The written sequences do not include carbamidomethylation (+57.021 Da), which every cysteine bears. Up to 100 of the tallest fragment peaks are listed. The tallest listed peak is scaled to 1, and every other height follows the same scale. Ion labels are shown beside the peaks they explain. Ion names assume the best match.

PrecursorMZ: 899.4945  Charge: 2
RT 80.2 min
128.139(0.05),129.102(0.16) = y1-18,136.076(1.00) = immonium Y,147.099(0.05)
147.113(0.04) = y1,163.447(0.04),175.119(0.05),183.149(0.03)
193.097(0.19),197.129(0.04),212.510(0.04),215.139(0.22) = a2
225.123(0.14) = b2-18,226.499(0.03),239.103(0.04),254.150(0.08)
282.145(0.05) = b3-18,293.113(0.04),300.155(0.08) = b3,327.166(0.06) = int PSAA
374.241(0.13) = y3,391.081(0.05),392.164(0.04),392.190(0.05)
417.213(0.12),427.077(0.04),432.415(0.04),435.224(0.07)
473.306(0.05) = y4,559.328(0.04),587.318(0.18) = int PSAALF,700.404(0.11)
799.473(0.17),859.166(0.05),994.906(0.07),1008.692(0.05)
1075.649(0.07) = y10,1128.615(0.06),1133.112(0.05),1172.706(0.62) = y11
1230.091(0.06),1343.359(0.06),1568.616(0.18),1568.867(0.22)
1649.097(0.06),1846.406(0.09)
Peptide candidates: {"ELGYYPSAALFLVLNK": "90%"}
PTMs: none
Monoisotopic mass: 1796.9713 Da
Error: +1.8 ppm
Explained intensity: 54%
Cleavages seen: 6 of 15
Neutral mass: 1796.974 Da
Residues the ladder does not order: E1-G3, S7-L12, L14-N15

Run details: The sample is from Schistosoma mansoni. Sample conditions: material: esophageal fragment; time: adult, 45 days after mouse infection. Digestion was done with trypsin.